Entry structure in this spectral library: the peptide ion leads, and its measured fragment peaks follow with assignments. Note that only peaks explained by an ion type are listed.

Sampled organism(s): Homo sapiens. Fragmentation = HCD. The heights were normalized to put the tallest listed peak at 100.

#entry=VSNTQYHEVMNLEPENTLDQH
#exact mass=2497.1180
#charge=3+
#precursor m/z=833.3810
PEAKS
  953.431 = 100 = y8
  156.077 = 56 = y1
  959.422 = 43 = b8
  1058.490 = 36 = b9
  110.071 = 33 = Imm-H
  477.219 = 33 = y8(2+)
  267.108 = 33 = y2-NH3
  399.162 = 31 = y3
  670.304 = 30 = int(PENTLD)
  1303.569 = 29 = b11
  727.337 = 26 = y6
  227.101 = 21 = int(EP)
  1189.530 = 21 = b10
  512.246 = 21 = y4
  199.107 = 20 = int(EP-CO)
  341.145 = 18 = int(PEN)
  284.135 = 18 = y2
  936.411 = 16 = y8-NH3
  652.292 = 16 = b11(2+)
  266.125 = 15 = y2-H2O
  246.091 = 15 = int(MN)
  856.380 = 14 = y7
  104.053 = 13 = Imm-M
  613.293 = 13 = y5
  187.108 = 13 = b2
  187.144 = 12 = int(TL-CO)
  228.135 = 12 = int(NL)
  830.380 = 12 = b7
  215.139 = 12 = int(TL)
  442.192 = 12 = int(PENT)
  200.139 = 11 = int(NL-CO)
  136.076 = 11 = Imm-Y
  216.098 = 10 = int(NT)
  243.134 = 10 = int(LE)
  159.113 = 10 = a2
  357.178 = 10 = int(NLE)
  935.421 = 10 = y8-H2O
  102.055 = 10 = Imm-E
  1545.695 = 9 = b13
  1417.641 = 9 = b12+i
  1064.462 = 8 = y9-H2O
  709.331 = 8 = y6-H2O
  1416.646 = 8 = b12
  643.779 = 8 = b11-NH3(2+)
  248.114 = 8 = y4-NH3(2+)
  530.251 = 8 = b5
  710.314 = 8 = y6-NH3
  942.398 = 8 = b8-NH3
  430.171 = 7 = int(YHE)
  838.365 = 7 = y7-H2O
  1082.477 = 7 = y9
  595.274 = 7 = b10(2+)
  101.071 = 7 = Imm-Q
  244.091 = 6 = int(EN)
  444.207 = 6 = int(NTLD)
  802.383 = 6 = a7
  931.424 = 6 = a8
  941.409 = 6 = b8-H2O
  643.280 = 6 = b11-H2O(2+)
  468.708 = 6 = y8-NH3(2+)
  359.175 = 6 = int(MNL)
  555.279 = 6 = int(PENTL)
Est. probability: 0.99

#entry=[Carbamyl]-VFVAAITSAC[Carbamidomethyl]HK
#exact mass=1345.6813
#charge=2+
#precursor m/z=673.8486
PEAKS
  290.149 = 100 = b2
  120.081 = 81 = Imm-F
  389.219 = 51 = b3
  143.081 = 35 = b1
  958.478 = 33 = y9
  703.315 = 32 = y6
  887.438 = 30 = y8
  115.087 = 26 = a1
  460.253 = 26 = b4
  816.397 = 20 = y7
  247.144 = 19 = int(FV)
  219.149 = 16 = int(FV-CO)
  129.102 = 14 = y1-H2O
  284.171 = 14 = y2
  110.072 = 11 = Imm-H
  361.222 = 11 = a3
  602.272 = 10 = y5
  171.113 = 6 = int(VA)
  242.150 = 6 = int(VAA)
  1057.533 = 5 = y10
  318.180 = 5 = int(FVA)
  147.113 = 5 = y1
  130.086 = 5 = y1-NH3
  157.134 = 5 = int(AI-CO)
  266.160 = 5 = y2-H2O
  531.286 = 4 = b5
  515.233 = 4 = y4
  869.427 = 3 = y8-H2O
  143.118 = 3 = int(VA-CO)
  185.129 = 3 = int(AI)
Est. probability: 0.99

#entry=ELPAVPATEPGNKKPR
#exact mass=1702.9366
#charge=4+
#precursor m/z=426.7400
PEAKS
  398.744 = 100 = y7(2+)
  597.835 = 62 = y11(2+)
  169.098 = 58 = int(PA)
  796.481 = 45 = y7
  398.892 = 42 = y11(3+)
  215.140 = 28 = a2
  513.790 = 26 = y9(2+)
  197.129 = 25 = int(VP)
  549.309 = 25 = y10(2+)
  268.166 = 23 = int(PAV)
  141.103 = 20 = int(PA-CO)
  393.217 = 20 = b4-H2O
  588.829 = 19 = y11-H2O(2+)
  322.177 = 15 = b3-H2O
  454.261 = 15 = y8-H2O(2+)
  411.221 = 14 = b4
  272.172 = 13 = y2
  510.293 = 10 = b5
  699.428 = 10 = y6
  400.266 = 9 = y3
  243.134 = 8 = b2
  203.103 = 7 = int(TE-CO)
  488.279 = 7 = y14(3+)+i
  487.946 = 7 = y14(3+)
  266.165 = 7 = y7(3+)
  647.369 = 7 = y12(2+)
  436.256 = 6 = int(PAVPA)
  225.124 = 6 = b2-H2O
  270.146 = 6 = int(PAT)
  231.097 = 6 = int(TE)
  463.266 = 6 = y8(2+)
  365.217 = 6 = int(PAVP)
  540.302 = 6 = y10-H2O(2+)
  528.364 = 5 = y4
  350.218 = 5 = y6(2+)
  390.232 = 5 = y7-NH3(2+)
  1026.563 = 5 = y9
  175.119 = 5 = y1
  340.186 = 5 = b3
  252.135 = 5 = int(PAT-H2O)
  155.082 = 4 = int(PG)
  1097.602 = 4 = y10
  505.282 = 4 = y9-H2O(2+)+i
  925.529 = 3 = y8
  537.306 = 3 = int(PAVPAT)
  504.785 = 3 = y9-H2O(2+)
  492.282 = 3 = b5-H2O
Est. probability: 0.99

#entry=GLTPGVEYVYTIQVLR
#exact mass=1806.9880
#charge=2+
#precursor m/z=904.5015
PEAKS
  892.524 = 100 = y7
  1283.697 = 86 = y10
  1154.656 = 76 = y9
  991.593 = 56 = y8
  1536.838 = 44 = y13
  155.081 = 38 = int(PG)
  383.192 = 36 = int(PGVE)
  729.461 = 33 = y6
  254.149 = 33 = b3-H2O
  1439.784 = 29 = y12
  768.922 = 28 = y13(2+)
  546.256 = 21 = int(PGVEY)
  143.118 = 21 = a2
  171.113 = 21 = b2
  628.413 = 16 = y5
  515.329 = 15 = y4
  272.160 = 15 = b3
  1382.764 = 14 = y11
  645.323 = 14 = int(PGVEYV)
  175.119 = 13 = y1
  355.198 = 12 = int(TPGV)
  507.294 = 12 = b6-H2O
  129.103 = 11 = int(GV-CO)
  819.450 = 11 = y14(2+)
  136.076 = 5 = Imm-Y
  256.129 = 5 = int(TPG)
  288.203 = 5 = y2
  392.181 = 5 = int(VEY)
  200.139 = 4 = int(QV-CO)
  199.108 = 4 = int(TP)
  286.139 = 4 = int(GVE)
  157.097 = 4 = int(GV)
  127.087 = 3 = int(PG-CO)
  228.134 = 3 = int(QV)
  229.118 = 3 = int(VE)
Est. probability: 0.99

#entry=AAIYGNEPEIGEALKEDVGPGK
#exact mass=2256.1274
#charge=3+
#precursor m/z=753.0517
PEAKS
  1199.622 = 100 = y12
  256.166 = 70 = b3
  358.208 = 62 = y4
  457.279 = 57 = y5
  1538.815 = 49 = y15
  301.187 = 42 = y3
  829.441 = 40 = y8
  769.910 = 35 = y15(2+)
  1013.570 = 28 = y10
  942.539 = 26 = y9
  701.353 = 25 = y7
  335.136 = 25 = int(YGN)
  572.307 = 24 = y6
  340.188 = 23 = int(PEI)
  464.175 = 14 = int(YGNE)
  919.962 = 13 = y18(2+)
  1313.713 = 12 = y13+i
  1182.602 = 12 = y12-NH3
  1142.618 = 11 = y11
  1312.719 = 10 = y13
  1001.492 = 10 = y19(2+)
  301.114 = 9 = int(GNE)
  656.853 = 9 = y13(2+)
  526.255 = 8 = int(PEIGE)
  204.134 = 8 = y2
  825.433 = 7 = y16-H2O(2+)
  254.152 = 6 = int(VGP)
Est. probability: 0.99